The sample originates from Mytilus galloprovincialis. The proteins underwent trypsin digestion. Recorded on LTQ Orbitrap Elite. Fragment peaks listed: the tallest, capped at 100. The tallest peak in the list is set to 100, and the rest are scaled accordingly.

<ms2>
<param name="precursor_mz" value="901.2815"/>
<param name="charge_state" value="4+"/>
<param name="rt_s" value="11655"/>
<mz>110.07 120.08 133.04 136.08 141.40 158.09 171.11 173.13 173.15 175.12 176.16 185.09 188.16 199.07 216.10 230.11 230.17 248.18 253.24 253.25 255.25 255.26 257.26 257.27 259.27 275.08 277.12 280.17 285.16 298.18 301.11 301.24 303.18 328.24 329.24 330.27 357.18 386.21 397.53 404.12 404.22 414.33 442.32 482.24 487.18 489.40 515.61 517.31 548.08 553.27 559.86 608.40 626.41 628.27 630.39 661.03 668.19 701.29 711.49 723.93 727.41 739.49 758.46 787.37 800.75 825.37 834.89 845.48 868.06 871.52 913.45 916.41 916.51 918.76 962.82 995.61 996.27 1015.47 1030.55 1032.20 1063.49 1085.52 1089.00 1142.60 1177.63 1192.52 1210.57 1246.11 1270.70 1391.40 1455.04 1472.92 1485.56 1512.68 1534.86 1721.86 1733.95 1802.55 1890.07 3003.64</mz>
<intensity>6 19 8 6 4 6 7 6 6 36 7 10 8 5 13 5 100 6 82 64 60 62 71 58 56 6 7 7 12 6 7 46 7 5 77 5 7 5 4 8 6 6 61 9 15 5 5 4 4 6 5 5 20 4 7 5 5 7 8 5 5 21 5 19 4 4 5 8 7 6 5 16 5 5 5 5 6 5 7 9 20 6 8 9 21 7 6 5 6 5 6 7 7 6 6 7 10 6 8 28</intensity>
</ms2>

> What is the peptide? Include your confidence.
[+229.1629]-VLPSIC[+57.0215]NEVLK[+229.1629]SVVAK[+229.1629]FNASQLITQR
How sure: 0.99

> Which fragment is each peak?
cleaved tag = 230.17, b1 = 329.24, b2 = 442.32, a1 = 301.24, y1 = 175.12, y10 = 1177.63, b5 = 739.49, b4 = 626.41, Imm-F = 120.08, b8 = 1142.60, y7 = 845.48, Imm-C(cam) = 133.04, a5 = 711.49, internal C[+57.0215]NE = 404.12, y5 = 630.39, internal PSIC[+57.0215]NE = 701.29, y9 = 1030.55, y2 = 303.18, internal LPS-H2O = 280.17, y1-NH3 = 158.09, internal LPS = 298.18, y3 = 404.22, a2 = 414.33, b4-H2O = 608.40, y6 = 758.46, y8 = 916.51, y4 = 517.31

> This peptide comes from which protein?
Prohibitin (MGAL_10B003470, A0A8B6BJW5), residues 132 to 157.

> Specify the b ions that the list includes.
b1, b2, b4, b5 and b8.

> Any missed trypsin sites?
Number missed: 2, directly after K11 and K16.

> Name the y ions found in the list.
y1, y2, y3, y4, y5, y6, y7, y8, y9 and y10.